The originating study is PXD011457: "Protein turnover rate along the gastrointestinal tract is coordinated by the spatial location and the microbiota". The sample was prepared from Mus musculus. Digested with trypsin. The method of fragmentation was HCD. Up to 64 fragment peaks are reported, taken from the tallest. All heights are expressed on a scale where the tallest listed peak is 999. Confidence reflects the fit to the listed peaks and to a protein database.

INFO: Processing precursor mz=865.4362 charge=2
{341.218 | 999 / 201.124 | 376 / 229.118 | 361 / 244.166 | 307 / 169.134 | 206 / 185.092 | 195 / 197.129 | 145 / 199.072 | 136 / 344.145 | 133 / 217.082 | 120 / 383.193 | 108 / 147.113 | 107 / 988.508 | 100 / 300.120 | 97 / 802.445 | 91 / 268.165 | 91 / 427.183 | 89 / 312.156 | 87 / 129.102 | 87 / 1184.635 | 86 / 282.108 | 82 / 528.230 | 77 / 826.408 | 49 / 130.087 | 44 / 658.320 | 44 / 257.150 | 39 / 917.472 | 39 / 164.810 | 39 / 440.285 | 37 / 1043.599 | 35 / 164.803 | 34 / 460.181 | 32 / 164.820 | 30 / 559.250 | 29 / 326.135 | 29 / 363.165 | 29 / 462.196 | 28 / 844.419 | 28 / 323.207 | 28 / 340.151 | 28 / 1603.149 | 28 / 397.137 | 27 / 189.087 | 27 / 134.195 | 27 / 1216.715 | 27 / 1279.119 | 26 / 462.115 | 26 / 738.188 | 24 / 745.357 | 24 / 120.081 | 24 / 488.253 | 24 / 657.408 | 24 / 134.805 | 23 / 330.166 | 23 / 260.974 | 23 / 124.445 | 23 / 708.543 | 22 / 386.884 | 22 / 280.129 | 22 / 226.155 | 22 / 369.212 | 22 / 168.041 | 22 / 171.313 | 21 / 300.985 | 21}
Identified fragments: y1 at 147.113, y2 at 244.166, y3 at 341.218, y4 at 440.285, y8 at 802.445, y9 at 917.472, y10 at 988.508, y12 at 1184.635, b2 at 229.118, b3 at 344.145, y1-H2O at 129.102, y1-NH3 at 130.087, y2-H2O at 226.155, y3-H2O at 323.207, b3-H2O at 326.135, b4-H2O at 427.183, b5-H2O at 528.230, a2 at 201.124, internal-PV-CO at 169.134, internal-DT-CO at 189.087, internal-PV at 197.129, internal-DT-H2O at 199.072, internal-DT at 217.082, internal-PVA at 268.165, internal-LDT-H2O at 312.156, internal-LDT at 330.166, internal-GFAS at 363.165, internal-TPVA at 369.212, internal-PVAN(+0.98) at 383.193, immonium F at 120.081
What it could be:
- DLDTTPVAN(+0.98)GFASVPPK (prob. 99%)
Modified residues: deamidation on N9
Molecular formula: C77H120N18O27
Calculated mass: 1728.8570 Da
Precursor error: +0.5 ppm
Explained intensity: 76%
Observed mass: 1728.858 Da
Residues the ladder does not order: D1-L2, P6-V7, G10-S13